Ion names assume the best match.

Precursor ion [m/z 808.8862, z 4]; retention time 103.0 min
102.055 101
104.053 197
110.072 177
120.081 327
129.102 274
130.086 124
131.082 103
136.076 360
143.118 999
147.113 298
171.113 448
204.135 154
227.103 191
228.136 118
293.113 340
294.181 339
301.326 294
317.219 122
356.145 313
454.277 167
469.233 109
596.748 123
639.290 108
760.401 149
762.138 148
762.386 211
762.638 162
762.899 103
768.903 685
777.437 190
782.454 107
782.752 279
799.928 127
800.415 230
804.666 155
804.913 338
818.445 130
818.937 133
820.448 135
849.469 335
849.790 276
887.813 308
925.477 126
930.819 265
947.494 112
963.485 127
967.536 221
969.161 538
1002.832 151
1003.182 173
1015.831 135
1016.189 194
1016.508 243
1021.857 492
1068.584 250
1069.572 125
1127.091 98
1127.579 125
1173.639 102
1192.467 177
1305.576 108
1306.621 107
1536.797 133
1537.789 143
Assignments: y14 2+ (768.903) | Y immonium (136.076) | F immonium (120.081) | int. PEE (356.145) | y1 (147.113) | y1-H2O (129.102) | y10 (1068.584) | y9 (967.536) | M immonium (104.053) | b11 (1192.467) | H immonium (110.072) | y4 (454.277) | y2 (204.135) | y14-NH3 2+ (760.401) | y14 isotope (1537.789) | y14 (1536.797) | y15 2+ (818.445) | y1-NH3 (130.086) | b11 2+ (596.748) | y3 (317.219) | int. PEEL (469.233) | b12 (1305.576) | y7 (782.454) | E immonium (102.055)
Interpretation: MGEDM[Oxidation]HTIGFGIYEVPEELTGQTNIHLGK
Est. probability: 0.65
Not ruled out: M[Oxidation]GEDMHTIGFGIYEVPEELTGQTNIHLGK - 0.25
Measured neutral mass: 3231.516 Da

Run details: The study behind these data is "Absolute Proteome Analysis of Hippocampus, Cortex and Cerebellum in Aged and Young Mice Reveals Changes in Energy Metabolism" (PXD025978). The sample is from Mus musculus. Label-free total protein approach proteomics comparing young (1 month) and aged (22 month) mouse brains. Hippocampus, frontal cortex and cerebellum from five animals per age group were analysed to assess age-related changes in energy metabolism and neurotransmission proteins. Enzyme: trypsin. Fragmentation was carried out by HCD, with Q Exactive HF as the instrument.